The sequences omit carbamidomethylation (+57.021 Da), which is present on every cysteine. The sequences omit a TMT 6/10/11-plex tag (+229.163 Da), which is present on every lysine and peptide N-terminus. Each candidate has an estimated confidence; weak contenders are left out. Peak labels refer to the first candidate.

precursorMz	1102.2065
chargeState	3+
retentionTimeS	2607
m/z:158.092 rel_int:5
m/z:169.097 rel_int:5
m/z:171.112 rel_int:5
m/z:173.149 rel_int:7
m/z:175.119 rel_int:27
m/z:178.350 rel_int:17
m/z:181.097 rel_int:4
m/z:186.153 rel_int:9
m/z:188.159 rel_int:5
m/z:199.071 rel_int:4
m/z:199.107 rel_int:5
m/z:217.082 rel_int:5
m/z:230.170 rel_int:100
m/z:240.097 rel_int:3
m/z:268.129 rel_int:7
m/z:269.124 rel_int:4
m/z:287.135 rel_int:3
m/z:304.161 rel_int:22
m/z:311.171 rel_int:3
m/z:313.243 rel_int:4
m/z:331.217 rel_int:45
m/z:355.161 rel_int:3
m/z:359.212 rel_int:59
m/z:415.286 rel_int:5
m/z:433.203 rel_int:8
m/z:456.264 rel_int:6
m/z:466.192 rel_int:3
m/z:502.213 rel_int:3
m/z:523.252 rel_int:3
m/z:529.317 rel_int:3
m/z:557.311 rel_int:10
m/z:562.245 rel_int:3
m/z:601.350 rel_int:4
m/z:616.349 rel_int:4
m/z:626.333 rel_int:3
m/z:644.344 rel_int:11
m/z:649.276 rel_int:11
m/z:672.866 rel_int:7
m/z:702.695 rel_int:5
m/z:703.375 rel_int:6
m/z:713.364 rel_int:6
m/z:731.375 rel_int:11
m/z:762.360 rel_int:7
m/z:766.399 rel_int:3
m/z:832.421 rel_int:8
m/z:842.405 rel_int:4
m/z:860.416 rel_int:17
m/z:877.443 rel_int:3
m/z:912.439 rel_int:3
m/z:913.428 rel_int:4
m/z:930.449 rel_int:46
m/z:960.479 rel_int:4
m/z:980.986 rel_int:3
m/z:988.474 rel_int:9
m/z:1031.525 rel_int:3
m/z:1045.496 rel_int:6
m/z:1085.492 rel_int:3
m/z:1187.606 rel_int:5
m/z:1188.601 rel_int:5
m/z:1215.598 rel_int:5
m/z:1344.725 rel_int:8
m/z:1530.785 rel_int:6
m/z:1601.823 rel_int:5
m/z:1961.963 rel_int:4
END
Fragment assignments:
158.092  y1-17
169.097  internal PA
171.112  internal GL
175.119  y1
181.097  internal PT-18
199.071  internal SE-18
199.107  internal PT
217.082  internal SE
230.170  intact tag
287.135  y2-17
304.161  y2
331.217  a1
359.212  b1
415.286  internal GK
433.203  y3
456.264  b2
502.213  internal PTSSE
529.317  a3
557.311  b3
562.245  y4
601.350  internal GEGK
616.349  a4
626.333  b4-18
644.344  b4
649.276  y5
672.866  y10^2+
703.375  a5
713.364  b5-18
731.375  b5
762.360  y6
832.421  a6
842.405  b6-18
860.416  b6
912.439  y8-18
913.428  y8-17
930.449  y8
960.479  a7
980.986  y18^2+
988.474  b7
1045.496  b8
1085.492  b9-17
1187.606  a10
1188.601  a10 isotope
1215.598  b10
1344.725  y10
1530.785  y12
1601.823  y13
Ranked matches:
#1 EPTSSEQGGLEGSGSAAGEGKPALSEEER, probability 99%
Mods: only the fixed ones
Chemical formula: C130[13C]8H224N36[15N]2O55
Cleavages seen: 20 of 28
Protein's organism: Homo sapiens
Precursor neutral mass: 3303.598 Da
Residues the ladder does not order: G9-L10, G12-A16, G18-E19, G20-K21, P22-A23

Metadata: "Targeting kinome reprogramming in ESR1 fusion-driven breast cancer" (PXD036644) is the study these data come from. Organisms in this study: Homo sapiens and Mus musculus. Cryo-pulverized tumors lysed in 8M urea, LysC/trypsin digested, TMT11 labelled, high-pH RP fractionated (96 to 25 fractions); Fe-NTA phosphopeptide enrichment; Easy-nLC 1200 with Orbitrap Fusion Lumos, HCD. The proteins were cleaved with trypsin. Method used for fragmentation: HCD.